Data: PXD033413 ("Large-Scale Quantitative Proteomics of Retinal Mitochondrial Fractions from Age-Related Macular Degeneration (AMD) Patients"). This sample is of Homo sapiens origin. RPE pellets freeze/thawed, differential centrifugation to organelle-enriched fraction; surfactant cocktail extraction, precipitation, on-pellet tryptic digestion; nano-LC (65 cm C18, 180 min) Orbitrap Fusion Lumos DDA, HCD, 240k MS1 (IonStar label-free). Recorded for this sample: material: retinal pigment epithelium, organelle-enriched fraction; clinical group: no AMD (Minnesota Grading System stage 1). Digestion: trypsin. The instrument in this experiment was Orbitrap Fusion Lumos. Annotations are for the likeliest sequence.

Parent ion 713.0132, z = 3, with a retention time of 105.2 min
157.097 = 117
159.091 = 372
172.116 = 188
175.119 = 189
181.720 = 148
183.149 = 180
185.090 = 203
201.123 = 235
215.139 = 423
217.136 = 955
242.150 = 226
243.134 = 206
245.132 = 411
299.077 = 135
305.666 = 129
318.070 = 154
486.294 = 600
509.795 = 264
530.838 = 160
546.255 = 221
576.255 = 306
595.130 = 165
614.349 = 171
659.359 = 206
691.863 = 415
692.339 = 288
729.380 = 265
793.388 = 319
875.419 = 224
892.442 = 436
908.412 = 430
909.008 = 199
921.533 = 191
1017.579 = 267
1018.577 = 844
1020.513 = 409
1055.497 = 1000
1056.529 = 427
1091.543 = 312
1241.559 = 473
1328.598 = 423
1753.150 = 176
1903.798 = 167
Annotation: y4 = 486.294 | y5 = 614.349 | y6 = 729.380 | y7 = 892.442 | y8 = 1020.513 | y9 = 1091.543 | b2 = 245.132 | b5 = 546.255 | y7-17 = 875.419 | a2 = 217.136
Call: MIVSDIMQQAQYDQPLEK
Confidence in the match: 0.90
Competing matches: none
Formula: C92H149N23O31S2 | Intensity explained: 29% | Bond coverage: 8 of 17 | Protein match: A-kinase anchor protein 10, mitochondrial (AKAP10, O43572) | Location: 641-658 | Residues whose order the peaks leave open: M1-I2, V3-D5, I6-Q9, P15-K18